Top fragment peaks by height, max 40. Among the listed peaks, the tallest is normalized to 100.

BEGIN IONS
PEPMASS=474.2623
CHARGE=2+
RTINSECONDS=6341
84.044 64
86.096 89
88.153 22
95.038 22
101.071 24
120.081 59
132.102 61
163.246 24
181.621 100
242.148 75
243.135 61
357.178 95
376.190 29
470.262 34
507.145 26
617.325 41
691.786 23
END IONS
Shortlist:
#1 LQDIFAQL (prob. 0.99)
Mods: none | Matched intensity: 71% | Backbone bonds with an ion: 5 of 7 | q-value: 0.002 | Cleavage: one end was not made by the enzyme | Order not fixed by the main ion series: L1-Q2, A6-Q7
Fragment assignments: 84.04 is imm(Q-NH3) | 86.10 is imm(L/I) | 101.07 is imm(Q) | 120.08 is imm(F) | 132.10 is y1 | 242.15 is b2 | 243.14 is y2-NH3 | 357.18 is b3 | 470.26 is b4 | 617.33 is b5

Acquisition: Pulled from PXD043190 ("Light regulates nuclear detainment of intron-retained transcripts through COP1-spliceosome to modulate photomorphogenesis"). Species: Arabidopsis thaliana. The sample: genotype: DCS2 overexpression (YFP tag); treatment: immunoprecipitation bait DCS2 (YFP tag). The proteins had been digested by trypsin. Note that the data were acquired on Orbitrap Fusion with HCD fragmentation.